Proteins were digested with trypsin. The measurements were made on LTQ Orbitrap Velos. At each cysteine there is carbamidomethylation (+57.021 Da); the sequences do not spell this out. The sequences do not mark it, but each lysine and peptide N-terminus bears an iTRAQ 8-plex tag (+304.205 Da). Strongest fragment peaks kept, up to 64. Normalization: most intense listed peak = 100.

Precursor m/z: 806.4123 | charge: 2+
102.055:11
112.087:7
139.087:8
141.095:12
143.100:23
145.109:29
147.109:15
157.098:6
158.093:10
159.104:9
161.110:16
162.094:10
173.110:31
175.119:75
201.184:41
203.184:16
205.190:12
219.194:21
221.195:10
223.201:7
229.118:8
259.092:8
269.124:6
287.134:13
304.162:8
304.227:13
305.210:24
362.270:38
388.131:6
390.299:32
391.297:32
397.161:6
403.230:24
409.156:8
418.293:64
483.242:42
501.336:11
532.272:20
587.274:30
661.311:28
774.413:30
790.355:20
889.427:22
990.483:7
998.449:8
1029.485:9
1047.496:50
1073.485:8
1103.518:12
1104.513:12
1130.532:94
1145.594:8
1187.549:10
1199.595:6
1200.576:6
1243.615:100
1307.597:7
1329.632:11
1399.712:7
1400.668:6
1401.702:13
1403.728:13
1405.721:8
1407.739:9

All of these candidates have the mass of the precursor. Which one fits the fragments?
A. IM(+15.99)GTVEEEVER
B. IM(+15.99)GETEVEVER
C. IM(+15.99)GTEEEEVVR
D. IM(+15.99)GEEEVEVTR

Best fit: A

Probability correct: 0.99
Fragment ions: 102.055 immonium E, 112.087 immonium R-NH3, 158.093 y1-NH3, 175.119 y1, 287.134 y2-NH3, 304.162 y2, 305.210 cleaved tag, 390.299 a1, 403.230 y3, 418.293 b1, 501.336 b2-CH4SO, 532.272 y4, 661.311 y5, 774.413 precursor-CH4SO 2+, 790.355 y6, 889.427 y7, 990.483 y8, 1029.485 y9-H2O, 1047.496 y9, 1130.532 y10-CH4SO, 1145.594 b8-CH4SO